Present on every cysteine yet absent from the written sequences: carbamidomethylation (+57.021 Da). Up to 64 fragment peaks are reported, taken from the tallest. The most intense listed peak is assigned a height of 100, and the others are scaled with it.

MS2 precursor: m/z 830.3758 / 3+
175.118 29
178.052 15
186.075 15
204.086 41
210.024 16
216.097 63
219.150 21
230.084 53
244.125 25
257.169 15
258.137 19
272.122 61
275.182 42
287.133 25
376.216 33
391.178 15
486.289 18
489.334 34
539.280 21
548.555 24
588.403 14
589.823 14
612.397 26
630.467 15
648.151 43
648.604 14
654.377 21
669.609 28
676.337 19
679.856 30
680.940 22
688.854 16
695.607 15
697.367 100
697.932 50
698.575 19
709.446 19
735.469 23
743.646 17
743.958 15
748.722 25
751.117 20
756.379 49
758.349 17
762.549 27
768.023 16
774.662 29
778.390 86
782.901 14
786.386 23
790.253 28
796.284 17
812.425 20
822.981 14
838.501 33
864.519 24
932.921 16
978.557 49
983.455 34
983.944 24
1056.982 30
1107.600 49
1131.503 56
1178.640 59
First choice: TNAENEFVTIKK + O-linked sugar of composition HexNAc3Hex3 (+1095.397 Da) (site open)
P(correct): 90%
Other contenders: none
Interpreted peaks:
ion	m/z
HexNAc-H2O oxonium	186.075
HexNAc oxonium	204.086
b2	216.097
b3	287.133
y4	489.334
y5	588.403
y10(2+)	589.823
Y0(2+)	697.367
y6	735.469
y7	864.519
y8	978.557
y9	1107.600
y10	1178.640

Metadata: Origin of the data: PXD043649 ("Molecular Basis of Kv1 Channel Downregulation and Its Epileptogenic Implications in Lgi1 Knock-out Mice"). This sample is of Mus musculus origin. Brain homogenate, CHAPS-solubilised, anti-Kv1.2 immunoprecipitation; proteins stacked in gel, reduced, alkylated, trypsin/LysC digested; nanoLC (Ultimate 3000) on Q Exactive. Sample details: extract: anti-Kv1.2 immunoprecipitate (CHAPS-solubilised). Enzyme used for proteolysis: trypsin. Instrument used: Q Exactive.